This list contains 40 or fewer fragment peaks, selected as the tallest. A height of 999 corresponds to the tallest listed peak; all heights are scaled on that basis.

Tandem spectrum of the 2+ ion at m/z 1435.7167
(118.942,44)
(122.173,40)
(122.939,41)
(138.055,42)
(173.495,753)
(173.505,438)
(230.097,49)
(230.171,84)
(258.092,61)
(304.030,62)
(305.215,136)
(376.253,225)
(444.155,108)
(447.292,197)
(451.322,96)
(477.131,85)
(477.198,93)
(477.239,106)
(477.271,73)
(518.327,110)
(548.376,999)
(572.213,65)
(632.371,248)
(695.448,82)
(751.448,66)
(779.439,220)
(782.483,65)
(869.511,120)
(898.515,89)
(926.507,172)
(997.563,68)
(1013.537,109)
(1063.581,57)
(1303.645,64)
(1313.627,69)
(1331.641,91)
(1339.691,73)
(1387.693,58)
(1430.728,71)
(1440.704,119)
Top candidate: (tmtpro)-AAANFFSASC(cam)VPC(cam)ADQSSFPK(tmtpro)
How sure: 99%
Modifications: a TMTpro tag on the N-terminus, carbamidomethylation on C10, carbamidomethylation on C13 and a TMTpro tag on K21
Molecular formula: C114[13C]14H194N28[15N]4O38S2
Theoretical neutral mass: 2869.4024 Da
Error: +5.7 ppm
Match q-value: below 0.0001
Observed mass: 2869.419 Da
Fragment ions:
mz,ion
451.322,y1
548.376,y2
695.448,y3
782.483,y4
869.511,y5
997.563,y6
1440.704,y10
376.253,b1
447.292,b2
518.327,b3
632.371,b4
779.439,b5
926.507,b6
1013.537,b7
1331.641,b10
1430.728,b11
1313.627,b10-H2O
751.448,a5
898.515,a6
1303.645,a10
230.097,int PC(cam)-CO
258.092,int PC(cam)
444.155,int PC(cam)AD
572.213,int PC(cam)ADQ
305.215,tag ion

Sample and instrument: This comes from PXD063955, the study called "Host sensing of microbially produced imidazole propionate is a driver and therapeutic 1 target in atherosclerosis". Sample organism: Mus musculus. Proteins were subjected to digestion with trypsin. Spectra from Orbitrap Fusion, fragmentation method HCD.